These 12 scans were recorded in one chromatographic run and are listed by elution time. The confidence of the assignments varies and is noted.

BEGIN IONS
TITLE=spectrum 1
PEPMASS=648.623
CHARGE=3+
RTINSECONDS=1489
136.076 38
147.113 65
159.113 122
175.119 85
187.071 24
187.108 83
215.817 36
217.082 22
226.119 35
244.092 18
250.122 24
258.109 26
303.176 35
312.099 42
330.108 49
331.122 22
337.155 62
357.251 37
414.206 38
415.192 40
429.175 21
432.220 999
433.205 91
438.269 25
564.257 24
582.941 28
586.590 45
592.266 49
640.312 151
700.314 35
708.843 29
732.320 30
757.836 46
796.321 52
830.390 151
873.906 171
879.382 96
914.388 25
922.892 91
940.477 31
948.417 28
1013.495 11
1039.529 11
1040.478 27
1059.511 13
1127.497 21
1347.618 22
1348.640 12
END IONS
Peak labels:
y1: 147.113
a2: 159.113
b2: 187.108
b3-H2O: 226.119
int. GGE: 244.092
y2: 250.122
int. SGGE: 331.122
y3: 337.155
y17+++: 586.590
y13++: 700.314
y14-H3PO4++: 708.843
y14++: 757.836
y17-H3PO4++: 830.390
y18-H3PO4++: 873.906
y17++: 879.382
y18-NH3++: 914.388
y18++: 922.892
Best candidate: VSGGEDADKARAS(ph)PSVSCK (moderate, 65%); else VSGGEDADKARASPS(ph)VSCK (very low, 15%); else another sequence or form (very low, 20%)
Too few site-determining ions to place the modification firmly.
Measured neutral mass: 1942.847 Da

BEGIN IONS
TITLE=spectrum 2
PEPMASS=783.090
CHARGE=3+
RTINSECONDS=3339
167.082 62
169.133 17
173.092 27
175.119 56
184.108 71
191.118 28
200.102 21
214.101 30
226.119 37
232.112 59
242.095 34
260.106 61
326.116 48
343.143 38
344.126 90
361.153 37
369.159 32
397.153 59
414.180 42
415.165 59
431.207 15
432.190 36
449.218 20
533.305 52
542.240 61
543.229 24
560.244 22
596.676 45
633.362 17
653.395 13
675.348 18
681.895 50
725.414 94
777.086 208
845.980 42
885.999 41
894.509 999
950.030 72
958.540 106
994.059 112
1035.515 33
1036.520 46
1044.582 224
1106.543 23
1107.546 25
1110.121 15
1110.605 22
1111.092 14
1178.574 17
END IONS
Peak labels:
int. TA: 173.092
y1: 175.119
int. AQ: 200.102
int. QP: 226.119
a2: 232.112
b2-H2O: 242.095
b2: 260.106
b3-H2O: 343.143
b3-NH3: 344.126
b3: 361.153
b4-H2O: 414.180
b4-NH3: 415.165
b4: 432.190
b5-H2O: 542.240
b5-NH3: 543.229
b5: 560.244
y11++: 653.395
y12++: 681.895
y13++: 725.414
precursor-H2O+++: 777.086
y15++: 845.980
y16-NH3++: 885.999
y16++: 894.509
y17-NH3++: 950.030
y17++: 958.540
y18++: 994.059
y19++: 1044.582
Best candidate: QMTAQPQLSGPVIRQPPTLQ(deam)R (low, 50%); else QMTAQPQLSGPVIRQ(deam)PPTLQR (low, 40%)
Too few site-determining ions to place the modification firmly.
Measured neutral mass: 2346.248 Da

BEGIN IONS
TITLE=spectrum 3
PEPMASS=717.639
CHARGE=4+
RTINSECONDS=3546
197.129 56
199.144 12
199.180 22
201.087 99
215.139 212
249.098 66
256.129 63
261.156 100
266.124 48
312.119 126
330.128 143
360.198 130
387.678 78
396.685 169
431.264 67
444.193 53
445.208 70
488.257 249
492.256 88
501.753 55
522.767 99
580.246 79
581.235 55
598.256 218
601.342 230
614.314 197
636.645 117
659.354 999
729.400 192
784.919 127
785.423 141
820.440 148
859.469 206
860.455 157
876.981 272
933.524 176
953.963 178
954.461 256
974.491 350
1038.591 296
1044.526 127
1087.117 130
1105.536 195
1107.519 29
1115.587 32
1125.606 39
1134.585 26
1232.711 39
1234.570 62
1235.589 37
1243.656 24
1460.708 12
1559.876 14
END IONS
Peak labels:
int. VP: 197.129
b2-NH3: 249.098
int. TGP: 256.129
b2: 266.124
y3: 360.198
b8-H2O++: 387.678
b8++: 396.685
int. PSMQ: 444.193
b9++: 445.208
y4: 488.257
b10++: 501.753
y9++: 522.767
b6-H2O: 580.246
b6-NH3: 581.235
b6: 598.256
y5: 601.342
y6: 729.400
y14++: 784.919
y14++ M+1: 785.423
y15++: 820.440
y16++: 876.981
y17++: 933.524
y19++: 1038.591
y9: 1044.526
y20++: 1087.117
b11: 1115.587
Best candidate: QHSSTGPPPLLLAPR(me)ASVPSMQIQGQR (high, 85%); else another sequence or form (very low, 15%)
Calculated monoisotopic mass: 2866.5236 Da; Bond coverage: 14 of 26; Measured neutral mass: 2866.527 Da; Order not shown by the fragments: Q1-H2, S3-G6, P14-V18, P19-M21, G25-R27

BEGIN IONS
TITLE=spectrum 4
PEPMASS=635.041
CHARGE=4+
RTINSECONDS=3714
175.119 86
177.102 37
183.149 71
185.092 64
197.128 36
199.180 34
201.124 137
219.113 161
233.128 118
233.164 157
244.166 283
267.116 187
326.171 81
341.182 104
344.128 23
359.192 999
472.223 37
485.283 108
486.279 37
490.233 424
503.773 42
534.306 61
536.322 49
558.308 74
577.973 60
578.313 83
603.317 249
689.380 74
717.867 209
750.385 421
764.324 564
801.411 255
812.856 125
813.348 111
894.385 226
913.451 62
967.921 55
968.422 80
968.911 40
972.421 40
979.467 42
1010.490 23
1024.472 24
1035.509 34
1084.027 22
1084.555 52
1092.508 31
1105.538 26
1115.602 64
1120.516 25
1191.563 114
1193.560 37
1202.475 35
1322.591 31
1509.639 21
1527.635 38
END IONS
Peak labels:
int. PLD: 326.171
y3-H2O: 341.182
int. MPD: 344.128
y3: 359.192
y4-H2O: 472.223
y4: 490.233
y5: 603.317
y6: 750.385
b14++: 764.324
b15++: 812.856
b16++: 894.385
y7: 913.451
b17++: 967.921
b17++ M+1: 968.422
b18++: 1024.472
b11: 1202.475
b14-H2O: 1509.639
b14: 1527.635
Best candidate: CNM(ox)D(-h2o)QAGRPKCPLDPYFIMPDK (very low, 20%); else CNM(ox)DQAGRPKCPLD(-h2o)PYFIMPDK (very low, 15%); else another sequence or form (moderate, 65%)
Too few site-determining ions to place the modification firmly.
Measured neutral mass: 2536.135 Da

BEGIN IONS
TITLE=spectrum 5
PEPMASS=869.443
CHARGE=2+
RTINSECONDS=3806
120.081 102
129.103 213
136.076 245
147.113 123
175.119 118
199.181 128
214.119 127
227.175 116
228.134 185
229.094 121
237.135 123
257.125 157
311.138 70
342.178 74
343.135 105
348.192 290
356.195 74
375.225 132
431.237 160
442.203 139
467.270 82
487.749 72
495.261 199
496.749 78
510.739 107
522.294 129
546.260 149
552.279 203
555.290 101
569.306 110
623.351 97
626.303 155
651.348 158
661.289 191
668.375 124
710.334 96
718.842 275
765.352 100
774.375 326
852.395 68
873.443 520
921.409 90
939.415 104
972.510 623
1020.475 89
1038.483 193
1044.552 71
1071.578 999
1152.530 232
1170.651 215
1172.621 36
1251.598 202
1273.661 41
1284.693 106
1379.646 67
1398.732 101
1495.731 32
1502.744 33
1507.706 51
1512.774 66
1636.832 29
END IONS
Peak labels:
int. GAV: 228.134
b2: 237.135
int. QGA: 257.125
int. NVQ: 342.178
int. VQGA: 356.195
b10-H2O++: 510.739
b12++: 626.303
b14-NH3++: 710.334
b14++: 718.842
b7: 765.352
b8: 852.395
b9-H2O: 921.409
b9: 939.415
b10-H2O: 1020.475
b10: 1038.483
b11: 1152.530
b12: 1251.598
b13: 1379.646
b15: 1507.706
Best candidate: HVQN(deam)GLDSSVNVQGAVL (high, 90%); else HVQ(deam)NGLDSSVNVQGAVL (very low, 10%)
Too few site-determining ions to place the modification firmly.
Calculated monoisotopic mass: 1736.8693 Da; Bond coverage: 10 of 16; Measured neutral mass: 1736.871 Da; Order not shown by the fragments: H1-V2, Q3-D7, V16-L17

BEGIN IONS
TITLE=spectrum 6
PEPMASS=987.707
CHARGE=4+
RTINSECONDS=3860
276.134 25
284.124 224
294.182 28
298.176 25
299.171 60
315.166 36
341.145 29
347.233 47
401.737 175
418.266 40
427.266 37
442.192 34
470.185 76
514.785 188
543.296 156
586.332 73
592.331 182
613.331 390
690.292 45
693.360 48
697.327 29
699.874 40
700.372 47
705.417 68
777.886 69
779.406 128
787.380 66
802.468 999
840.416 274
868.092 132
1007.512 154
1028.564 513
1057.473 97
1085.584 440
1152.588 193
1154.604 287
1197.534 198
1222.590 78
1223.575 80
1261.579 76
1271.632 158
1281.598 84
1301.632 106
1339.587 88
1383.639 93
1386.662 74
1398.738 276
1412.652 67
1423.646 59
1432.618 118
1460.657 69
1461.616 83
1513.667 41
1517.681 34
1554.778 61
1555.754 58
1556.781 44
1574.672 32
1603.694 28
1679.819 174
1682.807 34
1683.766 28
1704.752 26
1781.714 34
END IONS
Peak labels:
int. GEP: 284.124
int. PLS: 298.176
b3: 299.171
int. KGE: 315.166
int. PADG: 341.145
y3: 347.233
y8++: 401.737
y4: 418.266
b4: 427.266
int. PADGE: 470.185
y10++: 514.785
y11++: 543.296
y6: 592.331
b6: 613.331
b7-NH3: 693.360
y7: 705.417
y16++: 777.886
b8-H3PO4: 779.406
y8: 802.468
y10: 1028.564
b10-H2O: 1057.473
y11: 1085.584
b21++: 1197.534
b11: 1261.579
y13: 1271.632
y14: 1386.662
y16: 1554.778
b14-NH3: 1574.672
y32-H3PO4++: 1683.766
b15: 1704.752
Best candidate: VAQKGEPS(ph)PTWESNITEKESDPADGEGPEPLSSALSK (high, 85%); else another sequence or form (very low, 15%)
Calculated monoisotopic mass: 3946.7997 Da; Bond coverage: 15 of 36; Measured neutral mass: 3946.799 Da; Order not shown by the fragments: V1-Q3, G5-E6, P7-W11, E12-I15, T16-D21, P22-A23, G25-E26, P28-E29, L35-K37

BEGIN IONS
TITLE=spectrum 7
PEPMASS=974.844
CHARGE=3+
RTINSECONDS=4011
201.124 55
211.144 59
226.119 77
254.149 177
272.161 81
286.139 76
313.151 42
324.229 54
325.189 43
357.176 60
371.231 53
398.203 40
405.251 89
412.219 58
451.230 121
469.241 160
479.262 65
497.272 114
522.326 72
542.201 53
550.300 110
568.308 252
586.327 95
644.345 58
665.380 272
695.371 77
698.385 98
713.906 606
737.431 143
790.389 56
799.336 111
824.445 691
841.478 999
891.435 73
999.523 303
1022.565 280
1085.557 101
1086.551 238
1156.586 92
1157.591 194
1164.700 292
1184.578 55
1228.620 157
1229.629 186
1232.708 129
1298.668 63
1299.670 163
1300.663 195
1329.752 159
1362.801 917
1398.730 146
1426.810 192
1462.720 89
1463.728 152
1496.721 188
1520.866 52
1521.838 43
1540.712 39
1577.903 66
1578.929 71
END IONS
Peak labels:
int. PST: 286.139
int. STPA: 357.176
int. PPPL: 405.251
int. PSNGL: 469.241
y13++: 665.380
b7: 698.385
y14++: 713.906
y7: 737.431
b20++: 999.523
y10: 1022.565
y12: 1232.708
y26++: 1298.668
y13: 1329.752
b15-H3PO4: 1398.730
y14: 1426.810
b15: 1496.721
Best candidate: TKPSNGLPPS(ph)PTPAAPPPLPSTPAPPVTR (low, 55%); else TKPSNGLPPSPT(ph)PAAPPPLPSTPAPPVTR (very low, 20%); else another sequence or form (very low, 25%)
Too few site-determining ions to place the modification firmly.
Measured neutral mass: 2921.510 Da

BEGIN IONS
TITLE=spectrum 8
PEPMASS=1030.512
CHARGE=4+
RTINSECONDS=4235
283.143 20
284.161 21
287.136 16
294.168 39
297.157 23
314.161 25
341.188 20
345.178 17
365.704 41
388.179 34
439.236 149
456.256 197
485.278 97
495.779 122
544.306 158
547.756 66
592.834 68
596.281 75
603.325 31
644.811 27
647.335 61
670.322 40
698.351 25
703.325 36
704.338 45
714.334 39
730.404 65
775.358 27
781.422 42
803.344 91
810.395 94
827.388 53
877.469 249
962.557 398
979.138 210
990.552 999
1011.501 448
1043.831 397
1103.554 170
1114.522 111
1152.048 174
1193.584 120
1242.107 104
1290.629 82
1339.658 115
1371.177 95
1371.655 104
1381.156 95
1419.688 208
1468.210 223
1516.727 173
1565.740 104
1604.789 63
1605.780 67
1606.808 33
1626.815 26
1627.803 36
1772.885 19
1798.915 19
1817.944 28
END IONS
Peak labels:
b2: 294.168
y3-H3PO4: 341.188
b6++: 365.704
b7++: 439.236
b8++: 495.779
b9++: 544.306
b10++: 592.834
b6: 730.404
b7: 877.469
a8: 962.557
y26+++: 979.138
b8: 990.552
y28+++: 1043.831
y20++: 1152.048
y21-H2O++: 1193.584
y26++: 1468.210
y27++: 1516.727
b16-H2O: 1798.915
Best candidate: HRPEPLFIPPPPSSYTPNPTSYSGATLYQSQLRS(ph)PR (very low, 25%); else HRPEPLFIPPPPSSYTPNPTSYSGATLY(ph)QSQLRSPR (very low, 10%); else HRPEPLFIPPPPSSYTPNPTSY(ph)SGATLYQSQLRSPR (very low, 10%); else another sequence or form (low, 55%)
Too few site-determining ions to place the modification firmly.
Measured neutral mass: 4118.019 Da

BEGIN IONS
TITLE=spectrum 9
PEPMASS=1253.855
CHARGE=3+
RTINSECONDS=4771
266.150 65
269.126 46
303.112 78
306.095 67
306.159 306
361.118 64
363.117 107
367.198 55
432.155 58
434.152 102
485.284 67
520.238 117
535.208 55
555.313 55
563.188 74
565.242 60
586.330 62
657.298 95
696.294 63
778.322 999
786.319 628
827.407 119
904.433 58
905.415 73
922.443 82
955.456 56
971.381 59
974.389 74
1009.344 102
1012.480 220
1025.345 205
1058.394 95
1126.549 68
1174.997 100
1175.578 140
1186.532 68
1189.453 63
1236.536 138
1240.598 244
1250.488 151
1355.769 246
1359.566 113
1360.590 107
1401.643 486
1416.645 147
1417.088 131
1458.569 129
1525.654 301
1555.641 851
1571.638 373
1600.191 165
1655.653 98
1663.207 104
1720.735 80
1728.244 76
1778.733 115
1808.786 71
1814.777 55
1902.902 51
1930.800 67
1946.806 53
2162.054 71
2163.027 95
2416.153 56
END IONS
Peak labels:
int. ACGA: 303.112
b3: 306.095
int. CGAE: 361.118
b4: 363.117
b5: 434.152
y5: 520.238
b6: 563.188
y6: 657.298
y7-H2O: 696.294
y8: 827.407
y9: 955.456
b18-NH3++: 974.389
y10: 1012.480
y13: 1401.643
b27-NH3++: 1458.569
y28++: 1525.654
b33++: 1778.733
y34++: 1814.777
Best candidate: MACGAEFSM(ox)LMDCKGN(-nh3)LYSFGCPEYGQLGHNSDGK (very low, 15%); else MACGAEFSMLM(ox)DCKGN(-nh3)LYSFGCPEYGQLGHNSDGK (very low, 15%); else another sequence or form (moderate, 70%)
Too few site-determining ions to place the modification firmly.
Measured neutral mass: 3758.543 Da

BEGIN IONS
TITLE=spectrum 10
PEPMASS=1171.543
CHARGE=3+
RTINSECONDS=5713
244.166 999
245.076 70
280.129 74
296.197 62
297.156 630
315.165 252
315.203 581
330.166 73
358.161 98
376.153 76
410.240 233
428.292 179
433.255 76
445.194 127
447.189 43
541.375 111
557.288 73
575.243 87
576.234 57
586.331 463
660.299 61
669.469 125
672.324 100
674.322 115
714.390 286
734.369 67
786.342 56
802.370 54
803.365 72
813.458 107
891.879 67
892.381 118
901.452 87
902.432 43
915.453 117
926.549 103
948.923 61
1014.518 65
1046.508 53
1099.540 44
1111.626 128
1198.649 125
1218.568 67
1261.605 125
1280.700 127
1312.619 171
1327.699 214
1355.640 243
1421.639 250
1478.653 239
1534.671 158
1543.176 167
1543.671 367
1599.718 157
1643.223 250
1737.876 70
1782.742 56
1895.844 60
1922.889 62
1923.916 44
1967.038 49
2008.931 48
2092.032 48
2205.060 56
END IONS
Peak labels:
y2: 244.166
int. ED: 245.076
b3-H2O: 297.156
b3: 315.165
y3: 315.203
int. SLE: 330.166
int. LED: 358.161
b4-H2O: 410.240
y4: 428.292
int. SLED: 445.194
y5: 541.375
b5: 557.288
y6: 669.469
b6: 672.324
y10: 1111.626
y27++: 1478.653
b28-NH3++: 1534.671
b28++: 1543.176
b28++ M+1: 1543.671
b29++: 1599.718
y30++: 1643.223
Best candidate: NLSLEDM(ox)STSDDNCVAGLIDYELCE(-h2o)DKLLAPK (very low, 20%); else NLSLEDM(ox)STSDDNCVAGLIDYELCED(-h2o)KLLAPK (very low, 15%); else another sequence or form (moderate, 65%)
Too few site-determining ions to place the modification firmly.
Measured neutral mass: 3511.607 Da

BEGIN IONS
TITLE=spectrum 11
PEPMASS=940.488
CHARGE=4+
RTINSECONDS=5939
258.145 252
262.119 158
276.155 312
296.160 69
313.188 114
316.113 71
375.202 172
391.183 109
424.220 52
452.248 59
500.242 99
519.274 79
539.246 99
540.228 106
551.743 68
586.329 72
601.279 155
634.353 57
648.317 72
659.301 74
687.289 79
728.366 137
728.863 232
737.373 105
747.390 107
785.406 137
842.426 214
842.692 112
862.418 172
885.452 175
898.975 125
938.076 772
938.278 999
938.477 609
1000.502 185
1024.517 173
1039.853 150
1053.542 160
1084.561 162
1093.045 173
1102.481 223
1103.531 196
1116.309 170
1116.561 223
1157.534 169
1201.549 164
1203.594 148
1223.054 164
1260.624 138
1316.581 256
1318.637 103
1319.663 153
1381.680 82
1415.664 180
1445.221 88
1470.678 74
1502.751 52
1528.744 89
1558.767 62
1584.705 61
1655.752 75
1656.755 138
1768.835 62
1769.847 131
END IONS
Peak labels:
y2-H2O: 258.145
y2: 276.155
y3: 391.183
y8++: 500.242
y4: 519.274
y9++: 551.743
y10++: 601.279
y5: 648.317
y6: 747.390
y7: 862.418
y15++: 885.452
b17++: 938.477
y9: 1102.481
y10: 1201.549
y21++: 1203.594
y11: 1316.581
y12: 1415.664
y26++: 1445.221
y13: 1528.744
y28++: 1558.767
y15: 1769.847
Best candidate: DYIHINIGALELSANHNILQIVDVCHDVEKDEK with an M+1 precursor (high, 85%); else another sequence or form (very low, 15%)
Calculated monoisotopic mass: 3756.8781 Da; Bond coverage: 17 of 32; Measured neutral mass: 3757.923 Da (M+1 peak); Order not shown by the fragments: D1-I5, N6-I7, G8-L12, S13-N17, L19-Q20, E32-K33

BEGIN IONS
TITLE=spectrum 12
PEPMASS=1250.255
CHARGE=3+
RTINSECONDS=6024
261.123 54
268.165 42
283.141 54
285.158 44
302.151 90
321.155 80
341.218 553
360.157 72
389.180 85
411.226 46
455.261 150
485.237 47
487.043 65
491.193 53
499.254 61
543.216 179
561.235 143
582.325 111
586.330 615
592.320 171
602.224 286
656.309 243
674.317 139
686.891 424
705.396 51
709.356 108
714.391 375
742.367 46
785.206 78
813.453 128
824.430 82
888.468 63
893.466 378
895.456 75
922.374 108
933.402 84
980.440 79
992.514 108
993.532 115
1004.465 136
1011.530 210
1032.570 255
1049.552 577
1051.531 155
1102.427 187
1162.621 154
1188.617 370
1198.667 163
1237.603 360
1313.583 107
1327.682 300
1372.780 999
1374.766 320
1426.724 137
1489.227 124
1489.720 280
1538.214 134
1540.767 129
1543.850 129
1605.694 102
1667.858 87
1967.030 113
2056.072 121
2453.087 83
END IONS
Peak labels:
int. GLP: 268.165
int. QPG: 283.141
int. LMG: 302.151
y3: 341.218
b3: 360.157
y4: 455.261
b6-H2O: 543.216
b6: 561.235
y5: 592.320
int. PNDM(ox)Q: 602.224
b7-H2O: 656.309
b7: 674.317
y13++: 686.891
y6: 705.396
y8: 893.466
y10: 1049.552
y24-H3PO4++: 1188.617
y24++: 1237.603
y13: 1372.780
y29-H3PO4++: 1489.227
y29-H3PO4++ M+1: 1489.720
y29++: 1538.214
y20: 2056.072
Best candidate: DLMGGSLPNDM(ox)QPGPS(ph)PESEAGLPLLGVGMIHNPPK (moderate, 75%); else DLMGGSLPNDM(ox)QPGPSPES(ph)EAGLPLLGVGMIHNPPK (very low, 5%); else another sequence or form (very low, 20%)
Too few site-determining ions to place the modification firmly.
Measured neutral mass: 3747.743 Da

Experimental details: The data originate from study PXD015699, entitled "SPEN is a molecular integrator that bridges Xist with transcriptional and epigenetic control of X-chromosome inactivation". The sample material stems from Mus musculus. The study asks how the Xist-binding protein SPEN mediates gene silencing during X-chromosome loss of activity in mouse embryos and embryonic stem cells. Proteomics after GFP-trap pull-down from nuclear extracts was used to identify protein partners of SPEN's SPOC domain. Digest: trypsin. Precursors were fragmented using HCD; instrument: Q Exactive HF-X.